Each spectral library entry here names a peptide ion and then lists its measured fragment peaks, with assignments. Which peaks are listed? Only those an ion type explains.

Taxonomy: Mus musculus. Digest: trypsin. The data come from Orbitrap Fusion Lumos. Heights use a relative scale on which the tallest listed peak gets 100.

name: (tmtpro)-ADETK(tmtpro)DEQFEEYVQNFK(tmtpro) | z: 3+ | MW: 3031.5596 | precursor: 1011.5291
#m/z	RA	ion
120.081	24	F immonium
305.217	60	cleaved tag
376.255	24	b1
451.323	100	y1
491.286	29	b2
598.391	52	y2
634.853	28	b6²⁺
712.436	66	y3
763.397	29	b8²⁺
823.472	37	y4-NH3
840.497	53	y4
901.466	43	b10²⁺
END
How sure: 0.99

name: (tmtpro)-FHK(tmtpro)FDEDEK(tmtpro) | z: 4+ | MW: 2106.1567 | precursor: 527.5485
#m/z	RA	ion
102.055	5	E immonium
110.072	100	H immonium
120.081	18	F immonium
295.175	17	b2²⁺
305.216	47	cleaved tag
341.221	9	b3³⁺
424.290	13	a1
428.586	13	b5³⁺
451.327	28	y1
452.283	67	b1
509.942	3	b7³⁺
511.328	10	b3²⁺
561.351	5	a2
562.351	5	y2-H2O
580.368	13	y2
589.342	7	b2
642.373	3	b5²⁺
695.394	15	y3
806.426	3	y4-H2O
824.436	8	y4
939.468	6	y5
1086.524	4	y6
END
How sure: 0.99

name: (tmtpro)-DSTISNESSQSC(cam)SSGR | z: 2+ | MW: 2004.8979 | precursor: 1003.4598
#m/z	RA	ion
112.087	12	R-NH3 immonium
158.093	18	y1-NH3
175.120	36	y1
232.142	21	y2
305.216	11	cleaved tag
319.173	18	y3
406.207	20	y4
420.243	99	b1
507.276	35	b2
566.237	22	y5
580.326	27	a3
590.313	19	b3-H2O
608.323	72	b3
636.242	12	y6-NH3
653.269	34	y6
693.414	25	a4
721.408	58	b4
781.326	21	y7
808.442	26	b5
868.354	29	y8
922.490	22	b6
955.393	95	y9
994.451	27	parent-H2O²⁺
1051.528	31	b7
1084.442	30	y10
1181.458	21	y11-NH3
1198.480	28	y11
1285.514	82	y12
1398.597	31	y13
1499.644	16	y14
1586.681	100	y15
END
How sure: 0.99